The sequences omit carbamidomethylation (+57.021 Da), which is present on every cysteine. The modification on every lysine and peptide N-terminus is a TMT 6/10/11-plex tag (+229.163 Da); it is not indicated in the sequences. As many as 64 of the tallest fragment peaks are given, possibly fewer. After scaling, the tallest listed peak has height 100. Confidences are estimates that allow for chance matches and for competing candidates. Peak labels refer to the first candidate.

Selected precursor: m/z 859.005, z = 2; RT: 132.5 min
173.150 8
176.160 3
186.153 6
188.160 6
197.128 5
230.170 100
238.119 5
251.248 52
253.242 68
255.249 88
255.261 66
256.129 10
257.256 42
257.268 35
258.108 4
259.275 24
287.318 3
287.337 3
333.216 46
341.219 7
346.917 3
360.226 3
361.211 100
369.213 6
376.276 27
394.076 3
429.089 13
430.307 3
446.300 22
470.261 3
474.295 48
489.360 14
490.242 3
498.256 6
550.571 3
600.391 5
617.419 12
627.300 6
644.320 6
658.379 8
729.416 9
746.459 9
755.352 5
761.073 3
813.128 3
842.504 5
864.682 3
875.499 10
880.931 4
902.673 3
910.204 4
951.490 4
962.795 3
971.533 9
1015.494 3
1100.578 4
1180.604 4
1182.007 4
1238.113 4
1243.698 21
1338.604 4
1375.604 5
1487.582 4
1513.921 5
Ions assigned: 376.276: y1; 489.360: y2; 617.419: y3; 746.459: y4; 875.499: y5; 1243.698: y9; 361.211: b1; 474.295: b2; 658.379: b4; 729.416: b5; 842.504: b6; 1100.578: b8; 600.391: y3-17; 333.216: a1; 446.300: a2; 238.119: int PSA-18; 256.129: int PSA; 369.213: int IPSA; 498.256: int PSALE; 627.300: int PSALEE; 230.170: whole tag
Top hit: MIPSALEEQIK
Certainty: 0.99
Modified residues: only the fixed ones
Elemental formula: C71[13C]8H135N15[15N]2O22S
Share of listed intensity explained: 47%
Bond coverage: 9 of 10
Taxon: Cyprinodon variegatus

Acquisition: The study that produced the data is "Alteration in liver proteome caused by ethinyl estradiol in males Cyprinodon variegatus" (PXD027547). Species: Cyprinodon variegatus. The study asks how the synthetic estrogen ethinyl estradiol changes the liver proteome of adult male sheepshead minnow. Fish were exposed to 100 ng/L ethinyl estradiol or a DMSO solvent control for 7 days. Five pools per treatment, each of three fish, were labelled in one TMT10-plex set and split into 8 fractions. Sample details: run type: fraction series; material: liver; sex: male; TMT mix: 5 ethinyl estradiol 100 ng/L pools and 5 solvent control (DMSO) pools; time: 7 days exposure. Enzymatic digestion was performed using trypsin. The peptides were measured on LTQ Orbitrap Elite.